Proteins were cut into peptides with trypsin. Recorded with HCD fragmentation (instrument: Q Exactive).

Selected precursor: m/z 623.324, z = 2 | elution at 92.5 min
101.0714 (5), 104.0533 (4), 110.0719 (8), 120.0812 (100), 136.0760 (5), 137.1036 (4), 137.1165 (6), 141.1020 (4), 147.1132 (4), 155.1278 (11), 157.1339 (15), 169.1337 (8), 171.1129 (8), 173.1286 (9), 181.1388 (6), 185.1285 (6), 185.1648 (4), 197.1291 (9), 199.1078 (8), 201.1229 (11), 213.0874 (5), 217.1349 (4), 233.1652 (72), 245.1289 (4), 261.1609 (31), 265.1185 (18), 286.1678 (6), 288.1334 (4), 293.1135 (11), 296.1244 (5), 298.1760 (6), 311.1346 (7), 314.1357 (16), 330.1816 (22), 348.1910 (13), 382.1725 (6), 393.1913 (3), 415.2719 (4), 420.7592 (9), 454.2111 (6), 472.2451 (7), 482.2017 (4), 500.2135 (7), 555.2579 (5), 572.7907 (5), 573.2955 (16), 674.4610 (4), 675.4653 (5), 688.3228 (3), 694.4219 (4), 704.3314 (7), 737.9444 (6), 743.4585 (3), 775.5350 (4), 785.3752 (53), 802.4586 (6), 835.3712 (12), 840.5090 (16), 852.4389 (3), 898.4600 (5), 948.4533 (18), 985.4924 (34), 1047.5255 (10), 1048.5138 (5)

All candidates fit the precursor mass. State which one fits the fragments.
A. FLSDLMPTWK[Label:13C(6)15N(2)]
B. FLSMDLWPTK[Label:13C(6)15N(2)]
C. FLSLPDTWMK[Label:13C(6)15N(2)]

Option C. The counts of b and y ions that match are 5 for A, 5 for B and 11 for C.

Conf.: confident, 99%
Matched peaks: Imm-M (104.0533) | Imm-F (120.0812) | y1-H2O (137.1165) | y1 (155.1278) | internal LS-CO (173.1286) | internal LS (201.1229) | internal PD (213.0874) | a2 (233.1652) | b2 (261.1609) | y2 (286.1678) | internal TW (288.1334) | internal PDT-H2O (296.1244) | internal SLP (298.1760) | internal PDT (314.1357) | b3-H2O (330.1816) | b3 (348.1910) | y6++ (393.1913) | y3 (472.2451) | internal PDTW (500.2135) | y4 (573.2955) | y5 (688.3228) | y6 (785.3752) | y7 (898.4600) | y8 (985.4924)